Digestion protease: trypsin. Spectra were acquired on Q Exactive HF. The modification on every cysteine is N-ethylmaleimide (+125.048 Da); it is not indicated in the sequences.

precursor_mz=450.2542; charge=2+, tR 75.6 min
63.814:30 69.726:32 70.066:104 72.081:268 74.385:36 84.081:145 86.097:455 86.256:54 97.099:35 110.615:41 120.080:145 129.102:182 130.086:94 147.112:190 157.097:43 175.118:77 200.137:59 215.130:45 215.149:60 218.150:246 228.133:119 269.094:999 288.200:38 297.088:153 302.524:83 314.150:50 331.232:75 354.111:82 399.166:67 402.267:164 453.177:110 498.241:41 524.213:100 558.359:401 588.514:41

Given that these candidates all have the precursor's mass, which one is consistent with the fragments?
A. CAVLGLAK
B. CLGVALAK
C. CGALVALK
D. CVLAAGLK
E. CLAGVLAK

B, sequence CLGVALAK.

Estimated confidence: 0.99
Peak assignments: {"72.081": "imm V", "84.081": "imm K-NH3", "86.097": "imm L/I", "129.102": "y1-H2O", "130.086": "y1-NH3", "147.112": "y1", "157.097": "internal-GV", "200.137": "y2-H2O", "218.150": "y2", "228.133": "internal-GVA", "314.150": "a2", "331.232": "y3", "399.166": "b3", "402.267": "y4", "498.241": "b4", "558.359": "y6"}